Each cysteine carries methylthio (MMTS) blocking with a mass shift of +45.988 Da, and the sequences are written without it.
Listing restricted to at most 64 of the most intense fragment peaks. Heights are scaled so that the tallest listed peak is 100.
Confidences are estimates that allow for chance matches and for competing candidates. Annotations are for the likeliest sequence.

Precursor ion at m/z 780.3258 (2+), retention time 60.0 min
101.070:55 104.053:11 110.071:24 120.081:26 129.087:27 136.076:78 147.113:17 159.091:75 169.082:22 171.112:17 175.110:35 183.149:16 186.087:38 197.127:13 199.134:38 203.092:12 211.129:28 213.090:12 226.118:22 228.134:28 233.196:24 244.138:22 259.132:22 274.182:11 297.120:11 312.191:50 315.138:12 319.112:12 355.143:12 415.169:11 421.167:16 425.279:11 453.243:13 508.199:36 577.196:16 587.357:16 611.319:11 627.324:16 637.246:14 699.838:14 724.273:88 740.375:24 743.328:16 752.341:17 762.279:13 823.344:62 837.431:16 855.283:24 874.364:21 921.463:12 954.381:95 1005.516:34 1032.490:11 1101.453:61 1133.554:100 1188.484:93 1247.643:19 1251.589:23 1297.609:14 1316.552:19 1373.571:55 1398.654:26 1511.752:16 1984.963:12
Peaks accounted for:
* 421.167 = y3 +PCR
* 508.199 = y4 +S
* 637.246 = y5 +E
* 724.273 = y6 +S
* 823.344 = y7 +V
* 954.381 = y8 +M
* 1101.453 = y9 +F
* 1188.484 = y10 +S
* 1316.552 = y11 +Q
* 1373.571 = y12 +G
* 355.143 = b3-NH3
* 101.070 = imm. Q
* 104.053 = imm. M
* 120.081 = imm. F
* 159.091 = imm. W
Rank 1: WGQSFMVSESPCR
Confidence in the match: 99%
Other contenders: none close
Calculated mass: 1558.6367 Da
Error: +0.2 ppm
From protein: Riboflavin-binding protein (EOD39_5494, A0A444UDU9)
Location: 171-183
Neutral mass: 1558.637 Da

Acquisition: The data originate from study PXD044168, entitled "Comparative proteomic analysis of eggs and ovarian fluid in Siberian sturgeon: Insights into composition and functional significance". The sample originates from Acipenser baerii. The proteins underwent trypsin digestion. The instrument in this experiment was Orbitrap Exploris 480.